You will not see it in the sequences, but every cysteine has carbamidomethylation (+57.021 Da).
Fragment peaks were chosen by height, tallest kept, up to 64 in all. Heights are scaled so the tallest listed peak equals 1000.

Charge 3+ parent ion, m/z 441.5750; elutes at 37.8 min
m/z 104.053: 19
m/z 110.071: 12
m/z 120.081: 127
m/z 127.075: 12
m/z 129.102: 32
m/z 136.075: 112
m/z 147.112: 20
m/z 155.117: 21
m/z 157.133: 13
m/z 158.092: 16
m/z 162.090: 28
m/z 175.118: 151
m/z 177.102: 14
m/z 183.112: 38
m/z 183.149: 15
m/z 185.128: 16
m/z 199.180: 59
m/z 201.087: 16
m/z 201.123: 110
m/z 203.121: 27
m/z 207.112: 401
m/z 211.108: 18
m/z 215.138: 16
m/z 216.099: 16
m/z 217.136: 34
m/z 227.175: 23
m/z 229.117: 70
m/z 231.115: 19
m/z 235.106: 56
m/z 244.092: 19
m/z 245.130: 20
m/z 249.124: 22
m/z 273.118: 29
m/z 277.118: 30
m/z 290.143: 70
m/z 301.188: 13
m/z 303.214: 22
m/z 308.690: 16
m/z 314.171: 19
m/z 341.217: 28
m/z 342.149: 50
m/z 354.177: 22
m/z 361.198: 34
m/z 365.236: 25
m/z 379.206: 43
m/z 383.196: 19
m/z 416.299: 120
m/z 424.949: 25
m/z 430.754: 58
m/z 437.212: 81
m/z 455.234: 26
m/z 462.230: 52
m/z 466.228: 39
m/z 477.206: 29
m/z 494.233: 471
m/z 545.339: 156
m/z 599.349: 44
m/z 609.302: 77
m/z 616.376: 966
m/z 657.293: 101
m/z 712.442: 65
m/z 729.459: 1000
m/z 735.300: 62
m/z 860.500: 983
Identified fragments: 175.118 = y1 +R | 303.214 = y2 +K | 416.299 = y3 +L | 545.339 = y4 +E | 616.376 = y5 +A | 308.690 = y5++ | 729.459 = y6 +L | 365.236 = y6++ | 860.500 = y7 +M | 430.754 = y7++ | 235.106 = b2 +SF | 158.092 = y1-NH3 | 599.349 = y5-NH3 | 207.112 = a2 | 157.133 = int LA-CO | 185.128 = int LA | 201.087 = int AE | 201.123 = int EV-CO | 203.121 = int VM-CO | 211.108 = int EV-H2O | 217.136 = int ML-CO | 229.117 = int EV | 231.115 = int VM | 245.130 = int ML | 249.124 = int FE-CO | 277.118 = int FE | 314.171 = int LAE | 104.053 = imm. M | 120.081 = imm. F
Candidate: SFEVMLAELKR
Match confidence: 0.99
Modified residues: none
Error: -2.4 ppm
Backbone bonds with an ion: 8 of 10
Protein match: dihydropyrimidine dehydrogenase (NADP(+)) (PPAR00522_LOCUS17979, A0A7S0VCA2)
Neutral mass: 1321.703 Da
Order taken from the database: S1-F2, E3-V4

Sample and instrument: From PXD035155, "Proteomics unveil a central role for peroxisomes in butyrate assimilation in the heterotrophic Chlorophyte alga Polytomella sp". The sample originates from Polytomella sp. SAG 198.80. Recorded for this sample: strain: SAG 198.80; material: cells; medium: HBP medium with butyrate (1 gC/L); time: exponential growth phase. enzyme=trypsin. Acquisition was done on Q Exactive HF.